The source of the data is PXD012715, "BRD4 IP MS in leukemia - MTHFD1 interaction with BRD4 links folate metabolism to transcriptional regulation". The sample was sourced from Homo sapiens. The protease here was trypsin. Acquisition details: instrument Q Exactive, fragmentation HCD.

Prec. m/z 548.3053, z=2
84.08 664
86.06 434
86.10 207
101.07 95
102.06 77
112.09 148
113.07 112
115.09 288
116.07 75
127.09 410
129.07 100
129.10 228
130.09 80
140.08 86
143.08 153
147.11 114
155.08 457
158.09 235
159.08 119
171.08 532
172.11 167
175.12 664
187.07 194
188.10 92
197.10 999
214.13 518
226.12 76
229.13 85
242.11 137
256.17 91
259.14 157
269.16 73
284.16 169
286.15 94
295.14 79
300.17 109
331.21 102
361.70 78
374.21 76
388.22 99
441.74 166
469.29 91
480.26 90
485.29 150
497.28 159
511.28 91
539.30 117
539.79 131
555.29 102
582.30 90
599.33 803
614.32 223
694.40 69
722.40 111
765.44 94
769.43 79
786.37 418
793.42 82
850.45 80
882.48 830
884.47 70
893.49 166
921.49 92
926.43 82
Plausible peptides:
#1 GRP[Oxidation]GLPGAAGAR	0.90
Modified residues: oxidation on P3 | Molecular formula: C45H78N18O14 | Precursor error: +1.4 ppm | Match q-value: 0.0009 | Protein: Collagen alpha-1(III) chain (COL3A1, P02461) | Precursor neutral mass: 1094.596 Da | Order taken from the database: G1-R2, G4-L5, P6-A8
What each peak is:
84.08 664 none
86.06 434 none
86.10 207 imm(L/I)
101.07 95 internal GA-CO
102.06 77 none
112.09 148 imm(R-NH3)
113.07 112 none
115.09 288 internal AA-CO
116.07 75 none
127.09 410 internal PG-CO
129.07 100 internal GA
129.10 228 none
130.09 80 none
140.08 86 none
143.08 153 internal AA
147.11 114 none
155.08 457 internal PG
158.09 235 y1-NH3
159.08 119 none
171.08 532 internal P[Oxidation]G
172.11 167 none
175.12 664 y1
187.07 194 none
188.10 92 none
197.10 999 b2-NH3
214.13 518 b2
226.12 76 internal PGA
229.13 85 y2-NH3
242.11 137 none
256.17 91 none
259.14 157 none
269.16 73 none
284.16 169 internal P[Oxidation]GL
286.15 94 y3-NH3
295.14 79 none
300.17 109 y7^2
331.21 102 none
361.70 78 b8^2
374.21 76 y4
388.22 99 none
441.74 166 y10^2
469.29 91 a5
480.26 90 b5-NH3
485.29 150 none
497.28 159 b5
511.28 91 y11-NH3^2
539.30 117 prec-H2O^2
539.79 131 prec-NH3^2
555.29 102 none
582.30 90 y7-NH3
599.33 803 y7
614.32 223 none
694.40 69 a8
722.40 111 b8
765.44 94 none
769.43 79 y9
786.37 418 none
793.42 82 b9
850.45 80 b10
882.48 830 y10
884.47 70 none
893.49 166 a11
921.49 92 b11
926.43 82 none